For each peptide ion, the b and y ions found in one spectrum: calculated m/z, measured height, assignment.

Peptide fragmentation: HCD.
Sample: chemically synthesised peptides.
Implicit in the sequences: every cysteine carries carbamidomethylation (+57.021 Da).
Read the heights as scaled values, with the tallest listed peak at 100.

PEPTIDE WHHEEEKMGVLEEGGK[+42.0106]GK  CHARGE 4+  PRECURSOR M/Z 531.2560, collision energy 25
147.113  3 "y1"
204.134  11 "y2"
216.134  1 "y4^2+"
244.645  14 "y5^2+"
309.166  8 "y6^2+"
324.146  7 "b2"
373.688  7 "y7^2+"
374.240  5 "y3"
421.857  3 "b10^3+"
430.230  6 "y8^2+"
431.261  17 "y4"
459.552  21 "b11^3+"
488.283  100 "y5"
502.566  49 "b12^3+"
545.580  30 "b13^3+"
564.588  3 "b14^3+"
582.748  2 "b9^2+"
600.293  3 "y16^3+"
617.325  74 "y6"
632.282  51 "b10^2+"
645.979  6 "y17^3+"
688.824  55 "b11^2+"
746.368  27 "y7"
753.346  60 "b12^2+"
848.332  5 "b6"

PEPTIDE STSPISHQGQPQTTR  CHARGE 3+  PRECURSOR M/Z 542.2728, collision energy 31
175.119  9 "y1"
189.087  24 "b2"
276.167  5 "y2"
301.666  41 "y5^2+"
377.214  14 "y3"
486.256  1 "b5"
505.273  10 "y4"
526.765  25 "y9^2+"
570.281  40 "y10^2+"
602.326  100 "y5"
626.823  19 "y11^2+"
675.350  96 "y12^2+"
710.347  13 "b7"
718.866  83 "y13^2+"
730.384  6 "y6"
769.390  3 "y14^2+"
787.406  39 "y7"
915.464  27 "y8"
1023.485  3 "b10"
1052.523  9 "y9"
1139.555  11 "y10"
1252.639  2 "y11"

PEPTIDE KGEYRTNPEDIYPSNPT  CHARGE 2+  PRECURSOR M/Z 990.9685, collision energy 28
217.118  71 "y2"
315.166  3 "b3"
331.161  18 "y3"
418.193  2 "y4"
515.246  100 "y5"
595.775  18 "b10^2+"
634.331  3 "b5"
652.318  20 "b11^2+"
678.309  31 "y6"
733.849  36 "b12^2+"
735.378  2 "b6"
782.376  10 "b13^2+"
791.393  5 "y7"
825.892  10 "b14^2+"
849.421  15 "b7"
882.913  71 "b15^2+"
931.439  10 "b16^2+"
1075.517  8 "b9"
1132.516  5 "y10"
1190.544  43 "b10"
1303.628  30 "b11"
1466.691  90 "b12"
1650.776  5 "b14"
1666.771  2 "y14"
1764.819  20 "b15"

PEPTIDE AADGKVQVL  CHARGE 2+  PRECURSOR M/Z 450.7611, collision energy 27
132.102  40 "y1"
143.081  67 "b2"
231.170  20 "y2"
258.108  10 "b3"
315.130  2 "b4"
335.680  18 "b7^2+"
359.229  3 "y3"
385.214  6 "b8^2+"
415.243  5 "y8^2+"
443.225  5 "b5"
458.297  2 "y4"
542.293  9 "b6"
586.392  3 "y5"
643.414  25 "y6"
670.352  61 "b7"
758.441  100 "y7"
769.420  38 "b8"
829.478  13 "y8"

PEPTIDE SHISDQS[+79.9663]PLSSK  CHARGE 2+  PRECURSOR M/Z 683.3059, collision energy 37
147.113  10 "y1"
225.098  100 "b2"
234.145  14 "y2"
321.177  16 "y3"
338.182  20 "b3"
425.214  3 "b4"
531.314  27 "y5"
540.241  5 "b5"
668.300  3 "b6"

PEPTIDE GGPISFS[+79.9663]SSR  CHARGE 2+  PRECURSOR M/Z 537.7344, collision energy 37
115.050  4 "b2"
175.119  26 "y1"
212.103  100 "b3"
262.151  41 "y2"
325.187  6 "b4"
349.183  6 "y3"
412.219  4 "b5"
480.713  2 "y8^2+"
516.181  4 "y4"
663.250  12 "y5"
750.282  48 "y6"
863.366  6 "y7"

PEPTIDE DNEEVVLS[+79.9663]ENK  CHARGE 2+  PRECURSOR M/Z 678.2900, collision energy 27
147.113  14 "y1"
230.077  97 "b2"
261.156  15 "y2"
359.120  65 "b3"
488.162  80 "b4"
557.197  66 "y4"
587.231  45 "b5"
670.281  39 "y5"
686.299  19 "b6"
769.349  100 "y6"
799.383  9 "b7"
868.418  72 "y7"
997.460  41 "y8"
1126.503  18 "y9"

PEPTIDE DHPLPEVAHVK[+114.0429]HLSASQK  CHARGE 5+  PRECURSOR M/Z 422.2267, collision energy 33
127.050  2 "b2^2+"
147.113  29 "y1"
253.093  100 "b2"
275.171  6 "y2"
338.189  3 "y8^3+"
350.146  46 "b3"
362.203  12 "y3"
385.711  6 "y7^2+"
416.898  8 "y10^3+"
433.241  11 "y4"
440.577  9 "y11^3+"
463.230  67 "b4"
473.600  7 "y12^3+"
506.780  10 "y8^2+"
516.615  3 "y13^3+"
520.273  38 "y5"
548.965  6 "y14^3+"
556.315  9 "y9^2+"
560.283  4 "b5"
624.844  13 "y10^2+"
633.357  21 "y6"
660.363  13 "y11^2+"
709.897  6 "y12^2+"
770.416  13 "y7"
774.418  5 "y13^2+"
1012.553  7 "y8"
1111.622  3 "y9"

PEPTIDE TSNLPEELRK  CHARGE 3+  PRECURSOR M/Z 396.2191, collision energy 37
147.113  8 "y1"
189.087  14 "b2"
208.653  2 "y3^2+"
303.130  8 "b3"
303.214  8 "y2"
337.695  2 "y5^2+"
386.222  47 "y6^2+"
416.214  2 "b4"
416.298  41 "y3"
442.764  2 "y7^2+"
545.341  39 "y4"
674.383  52 "y5"
771.436  100 "y6"
884.520  5 "y7"